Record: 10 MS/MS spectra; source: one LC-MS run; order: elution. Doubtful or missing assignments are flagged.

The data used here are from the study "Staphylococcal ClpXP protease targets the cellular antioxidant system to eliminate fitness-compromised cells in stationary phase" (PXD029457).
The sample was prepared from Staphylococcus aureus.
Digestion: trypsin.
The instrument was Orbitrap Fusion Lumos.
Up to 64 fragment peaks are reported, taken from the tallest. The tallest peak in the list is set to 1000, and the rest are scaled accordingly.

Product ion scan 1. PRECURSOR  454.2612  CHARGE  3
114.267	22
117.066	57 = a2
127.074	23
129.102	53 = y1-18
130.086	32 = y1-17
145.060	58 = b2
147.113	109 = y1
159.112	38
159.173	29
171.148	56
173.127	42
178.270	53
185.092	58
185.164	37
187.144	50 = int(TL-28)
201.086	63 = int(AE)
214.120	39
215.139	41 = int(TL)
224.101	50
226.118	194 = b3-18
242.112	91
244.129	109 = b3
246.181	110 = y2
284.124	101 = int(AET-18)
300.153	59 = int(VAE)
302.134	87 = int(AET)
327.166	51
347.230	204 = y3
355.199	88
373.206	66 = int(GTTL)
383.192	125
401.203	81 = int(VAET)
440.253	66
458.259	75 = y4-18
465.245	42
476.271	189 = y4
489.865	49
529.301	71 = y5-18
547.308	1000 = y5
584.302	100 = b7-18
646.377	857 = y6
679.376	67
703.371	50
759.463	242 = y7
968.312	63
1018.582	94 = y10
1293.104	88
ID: GSVVGTTLVAETVK [99%]

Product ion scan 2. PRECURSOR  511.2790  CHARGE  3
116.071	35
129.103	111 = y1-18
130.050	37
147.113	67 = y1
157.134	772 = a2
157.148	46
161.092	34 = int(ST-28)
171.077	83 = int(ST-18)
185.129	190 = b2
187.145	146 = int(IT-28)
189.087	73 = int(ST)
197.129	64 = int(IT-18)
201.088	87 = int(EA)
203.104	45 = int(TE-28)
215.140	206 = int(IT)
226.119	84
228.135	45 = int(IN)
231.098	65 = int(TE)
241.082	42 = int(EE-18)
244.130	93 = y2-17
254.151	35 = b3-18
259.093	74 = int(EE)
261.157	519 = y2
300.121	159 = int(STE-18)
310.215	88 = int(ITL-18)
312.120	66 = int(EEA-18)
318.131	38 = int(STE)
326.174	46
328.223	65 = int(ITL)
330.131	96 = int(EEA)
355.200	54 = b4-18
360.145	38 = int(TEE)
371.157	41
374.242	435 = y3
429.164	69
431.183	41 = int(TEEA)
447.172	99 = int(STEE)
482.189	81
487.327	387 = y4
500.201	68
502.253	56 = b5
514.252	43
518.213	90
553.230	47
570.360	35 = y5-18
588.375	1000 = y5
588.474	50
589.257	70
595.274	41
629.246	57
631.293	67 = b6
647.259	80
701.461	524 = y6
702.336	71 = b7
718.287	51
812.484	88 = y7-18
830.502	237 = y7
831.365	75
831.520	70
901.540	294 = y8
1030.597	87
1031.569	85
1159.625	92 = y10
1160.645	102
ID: AISTEEAEITLINK [99%]

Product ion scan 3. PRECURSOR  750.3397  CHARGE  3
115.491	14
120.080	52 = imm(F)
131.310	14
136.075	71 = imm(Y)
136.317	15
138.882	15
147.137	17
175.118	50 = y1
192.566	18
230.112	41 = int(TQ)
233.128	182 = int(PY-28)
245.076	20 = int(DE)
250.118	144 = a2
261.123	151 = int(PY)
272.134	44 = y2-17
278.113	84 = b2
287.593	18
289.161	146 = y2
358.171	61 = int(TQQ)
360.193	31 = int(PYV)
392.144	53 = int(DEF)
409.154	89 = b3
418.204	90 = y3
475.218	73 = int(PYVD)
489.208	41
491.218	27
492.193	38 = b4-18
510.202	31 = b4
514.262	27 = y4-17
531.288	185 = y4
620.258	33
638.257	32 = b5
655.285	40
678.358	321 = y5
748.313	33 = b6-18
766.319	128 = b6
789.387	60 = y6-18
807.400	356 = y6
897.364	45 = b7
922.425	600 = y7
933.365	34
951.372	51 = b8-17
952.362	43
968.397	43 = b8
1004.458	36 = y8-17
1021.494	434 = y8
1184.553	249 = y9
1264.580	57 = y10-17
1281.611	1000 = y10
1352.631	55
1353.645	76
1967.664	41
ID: NYMTQQMAPYVDEFIENR [99%]

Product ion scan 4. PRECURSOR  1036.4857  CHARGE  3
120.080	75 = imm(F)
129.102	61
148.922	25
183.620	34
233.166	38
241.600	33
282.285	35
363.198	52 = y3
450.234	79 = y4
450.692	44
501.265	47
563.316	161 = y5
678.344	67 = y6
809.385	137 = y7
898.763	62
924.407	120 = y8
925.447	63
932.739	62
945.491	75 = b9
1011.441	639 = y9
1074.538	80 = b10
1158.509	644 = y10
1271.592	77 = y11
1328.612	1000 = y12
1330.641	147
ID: KVETSTLGEESENDFIGLFSDMDLSSTR [90%]

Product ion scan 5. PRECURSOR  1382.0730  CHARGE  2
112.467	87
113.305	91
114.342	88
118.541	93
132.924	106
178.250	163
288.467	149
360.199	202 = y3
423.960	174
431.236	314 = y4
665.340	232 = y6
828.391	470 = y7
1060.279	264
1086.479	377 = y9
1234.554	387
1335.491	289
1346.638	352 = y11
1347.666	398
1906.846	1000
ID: GM[Oxidation]FNETC[Carbamidomethyl]PSFDDIFEEYYAAGQR [90%]

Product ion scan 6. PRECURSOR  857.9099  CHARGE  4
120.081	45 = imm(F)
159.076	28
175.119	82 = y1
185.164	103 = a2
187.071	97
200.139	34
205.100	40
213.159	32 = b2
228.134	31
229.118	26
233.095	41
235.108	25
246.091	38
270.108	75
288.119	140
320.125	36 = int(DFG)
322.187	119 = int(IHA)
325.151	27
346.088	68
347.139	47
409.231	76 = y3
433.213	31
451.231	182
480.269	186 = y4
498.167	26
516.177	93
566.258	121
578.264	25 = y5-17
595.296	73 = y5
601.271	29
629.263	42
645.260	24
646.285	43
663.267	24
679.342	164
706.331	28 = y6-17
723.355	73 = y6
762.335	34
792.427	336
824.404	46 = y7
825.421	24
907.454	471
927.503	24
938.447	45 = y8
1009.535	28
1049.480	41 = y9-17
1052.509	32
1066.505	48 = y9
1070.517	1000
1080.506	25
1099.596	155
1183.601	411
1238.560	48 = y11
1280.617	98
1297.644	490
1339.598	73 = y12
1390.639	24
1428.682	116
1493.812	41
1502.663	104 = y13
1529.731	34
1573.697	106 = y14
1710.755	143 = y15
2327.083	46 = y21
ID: VLNDDFGLVEGLMTTIHAYTGDQNTQDAPHR [99%]

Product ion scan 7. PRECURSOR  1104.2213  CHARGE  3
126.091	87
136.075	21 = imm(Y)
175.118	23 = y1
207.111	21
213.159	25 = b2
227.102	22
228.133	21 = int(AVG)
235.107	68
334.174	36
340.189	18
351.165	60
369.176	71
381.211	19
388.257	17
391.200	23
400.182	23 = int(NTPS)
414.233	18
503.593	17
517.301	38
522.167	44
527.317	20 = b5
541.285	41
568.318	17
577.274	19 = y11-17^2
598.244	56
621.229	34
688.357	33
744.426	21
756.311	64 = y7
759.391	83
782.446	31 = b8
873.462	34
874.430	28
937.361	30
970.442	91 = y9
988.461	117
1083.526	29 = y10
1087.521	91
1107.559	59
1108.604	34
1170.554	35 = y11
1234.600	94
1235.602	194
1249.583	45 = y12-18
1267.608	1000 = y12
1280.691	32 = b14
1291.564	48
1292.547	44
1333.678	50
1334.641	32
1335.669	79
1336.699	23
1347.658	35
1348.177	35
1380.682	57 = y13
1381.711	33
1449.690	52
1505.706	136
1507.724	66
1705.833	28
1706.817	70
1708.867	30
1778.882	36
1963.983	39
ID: VLVNTPSAVGGIGDMYNELIPSLTLGC[Carbamidomethyl]GSYGR [90%]

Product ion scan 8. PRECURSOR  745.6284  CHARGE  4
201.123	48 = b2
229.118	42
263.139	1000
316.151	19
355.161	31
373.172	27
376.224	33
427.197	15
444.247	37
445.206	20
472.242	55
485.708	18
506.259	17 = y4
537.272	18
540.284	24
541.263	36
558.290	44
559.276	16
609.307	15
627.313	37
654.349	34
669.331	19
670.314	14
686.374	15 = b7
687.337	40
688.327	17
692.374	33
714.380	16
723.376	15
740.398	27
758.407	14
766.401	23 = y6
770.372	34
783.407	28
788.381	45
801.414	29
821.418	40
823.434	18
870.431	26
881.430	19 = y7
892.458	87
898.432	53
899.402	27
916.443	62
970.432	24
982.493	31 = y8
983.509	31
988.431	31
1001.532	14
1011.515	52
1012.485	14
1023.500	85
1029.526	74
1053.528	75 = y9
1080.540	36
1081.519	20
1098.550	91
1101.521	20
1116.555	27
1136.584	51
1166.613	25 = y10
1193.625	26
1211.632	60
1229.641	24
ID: VTTAIEAIVDDAPIM[Oxidation]EQIATDFLETTR [90%]

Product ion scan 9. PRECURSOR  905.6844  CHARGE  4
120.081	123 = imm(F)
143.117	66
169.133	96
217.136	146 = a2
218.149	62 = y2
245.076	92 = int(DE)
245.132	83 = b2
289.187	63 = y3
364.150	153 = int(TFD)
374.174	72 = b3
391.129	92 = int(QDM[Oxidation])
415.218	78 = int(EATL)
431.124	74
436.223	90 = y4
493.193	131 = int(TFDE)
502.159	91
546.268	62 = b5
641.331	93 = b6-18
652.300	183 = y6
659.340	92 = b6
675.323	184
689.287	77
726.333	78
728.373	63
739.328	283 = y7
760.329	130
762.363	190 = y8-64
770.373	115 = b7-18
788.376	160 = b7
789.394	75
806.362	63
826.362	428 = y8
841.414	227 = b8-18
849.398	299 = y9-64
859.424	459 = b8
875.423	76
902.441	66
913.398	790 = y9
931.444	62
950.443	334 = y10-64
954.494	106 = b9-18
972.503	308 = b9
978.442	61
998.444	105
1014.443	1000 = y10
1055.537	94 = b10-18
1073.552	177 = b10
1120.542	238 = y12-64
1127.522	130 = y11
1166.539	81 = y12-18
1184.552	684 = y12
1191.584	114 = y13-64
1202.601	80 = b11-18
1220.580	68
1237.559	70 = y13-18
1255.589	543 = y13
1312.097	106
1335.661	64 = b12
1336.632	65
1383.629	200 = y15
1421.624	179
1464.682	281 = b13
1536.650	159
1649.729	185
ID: LMEATLEAITFDELVGIQDM[Oxidation]GAAGLTSSSSEM[Oxidation]AAK [99%]

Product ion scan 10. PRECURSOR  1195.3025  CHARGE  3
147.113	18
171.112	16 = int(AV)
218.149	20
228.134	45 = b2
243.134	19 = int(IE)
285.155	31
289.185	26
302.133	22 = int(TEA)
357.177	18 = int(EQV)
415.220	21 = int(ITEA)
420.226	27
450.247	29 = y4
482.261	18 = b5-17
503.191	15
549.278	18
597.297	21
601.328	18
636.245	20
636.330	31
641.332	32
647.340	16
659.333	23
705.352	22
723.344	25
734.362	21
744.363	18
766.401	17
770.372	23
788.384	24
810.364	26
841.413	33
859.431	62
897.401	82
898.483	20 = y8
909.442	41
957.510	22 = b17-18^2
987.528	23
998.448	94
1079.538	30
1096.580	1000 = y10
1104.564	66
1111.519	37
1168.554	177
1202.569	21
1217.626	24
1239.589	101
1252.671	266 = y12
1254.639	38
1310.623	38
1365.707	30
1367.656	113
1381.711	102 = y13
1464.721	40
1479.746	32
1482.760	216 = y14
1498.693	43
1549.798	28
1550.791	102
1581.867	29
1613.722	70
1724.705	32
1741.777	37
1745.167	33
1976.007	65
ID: LNVTAVYTIEQVKEITEAVTEGVPTYVSVFAGR [60%]
Probable second peptide in the scan: NGLEPTEVANFLEQLSTEIER (2+), giving 285.155 is b3 | 647.340 is y5 | 1549.798 is y13 | 1976.007 is y17